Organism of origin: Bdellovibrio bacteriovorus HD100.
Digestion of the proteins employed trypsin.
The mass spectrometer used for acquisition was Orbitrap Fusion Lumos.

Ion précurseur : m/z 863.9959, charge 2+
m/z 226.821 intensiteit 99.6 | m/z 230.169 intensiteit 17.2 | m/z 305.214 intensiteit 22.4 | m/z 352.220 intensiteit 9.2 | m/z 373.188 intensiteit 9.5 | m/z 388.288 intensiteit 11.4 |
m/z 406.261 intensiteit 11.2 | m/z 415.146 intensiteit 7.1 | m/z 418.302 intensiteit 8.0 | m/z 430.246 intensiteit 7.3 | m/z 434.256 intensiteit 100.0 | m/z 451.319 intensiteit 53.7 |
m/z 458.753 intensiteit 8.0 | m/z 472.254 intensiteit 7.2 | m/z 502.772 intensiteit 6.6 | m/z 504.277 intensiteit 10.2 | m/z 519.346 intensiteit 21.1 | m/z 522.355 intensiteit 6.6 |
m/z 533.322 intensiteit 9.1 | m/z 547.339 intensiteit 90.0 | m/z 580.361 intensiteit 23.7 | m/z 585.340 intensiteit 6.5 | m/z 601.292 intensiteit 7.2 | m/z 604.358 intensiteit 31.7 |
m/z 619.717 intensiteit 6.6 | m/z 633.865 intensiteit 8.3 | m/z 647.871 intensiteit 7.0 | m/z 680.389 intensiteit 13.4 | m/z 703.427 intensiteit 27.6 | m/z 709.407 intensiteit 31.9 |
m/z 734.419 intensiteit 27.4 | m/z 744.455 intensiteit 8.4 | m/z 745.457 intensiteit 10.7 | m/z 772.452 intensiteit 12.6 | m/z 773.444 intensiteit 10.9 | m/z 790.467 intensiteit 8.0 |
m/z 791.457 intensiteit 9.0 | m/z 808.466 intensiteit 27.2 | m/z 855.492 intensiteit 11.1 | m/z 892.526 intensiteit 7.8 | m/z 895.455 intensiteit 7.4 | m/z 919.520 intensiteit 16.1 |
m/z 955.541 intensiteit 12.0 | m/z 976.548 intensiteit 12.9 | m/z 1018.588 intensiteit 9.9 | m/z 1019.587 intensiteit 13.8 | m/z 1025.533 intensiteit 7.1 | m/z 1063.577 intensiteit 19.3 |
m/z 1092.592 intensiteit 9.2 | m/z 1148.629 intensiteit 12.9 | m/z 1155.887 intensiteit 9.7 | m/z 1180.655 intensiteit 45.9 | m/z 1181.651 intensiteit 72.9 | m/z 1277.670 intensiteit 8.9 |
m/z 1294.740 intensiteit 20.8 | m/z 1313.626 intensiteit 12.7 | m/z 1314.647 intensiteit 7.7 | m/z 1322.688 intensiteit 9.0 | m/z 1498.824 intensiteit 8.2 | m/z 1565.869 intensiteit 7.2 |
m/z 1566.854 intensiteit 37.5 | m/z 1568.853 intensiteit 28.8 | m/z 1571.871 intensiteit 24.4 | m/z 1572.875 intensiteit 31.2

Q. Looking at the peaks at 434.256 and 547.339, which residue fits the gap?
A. The gap amounts to 113.083; the matching residue is leucine or isoleucine (L/I) at residue mass 113.084.

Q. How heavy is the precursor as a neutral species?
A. It comes to 1725.977 Da, via (m/z − 1.00728) × 2.

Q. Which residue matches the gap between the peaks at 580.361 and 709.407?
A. Peak-to-peak difference 129.046; matches glutamate (E), residue mass 129.043.

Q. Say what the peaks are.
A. 451.319 y1 +K[TMTpro], 580.361 y2 +E, 709.407 y3 +E, 808.466 y4 +V, 955.541 y5 +F, 1180.655 y7 +PQ, 434.256 b1 +[TMTpro]-E, 547.339 b2 +L, 772.452 b4 +PQ, 919.520 b5 +F, 1018.588 b6 +V, 790.467 y4-18, 406.261 a1, 519.346 a2, 744.455 a4, 855.492 prec-17^2+, 373.188 internal PQF, 472.254 internal PQFV, 305.214 tag ion

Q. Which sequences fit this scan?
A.
1) [TMTpro]-ELPQFVEEK[TMTpro] (confidence 99%)

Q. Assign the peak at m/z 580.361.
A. m/z 580.361 corresponds to y2, i.e. the last 2 residues (EK), charge 1+.

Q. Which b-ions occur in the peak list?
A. b1, b2, b4, b5 and b6.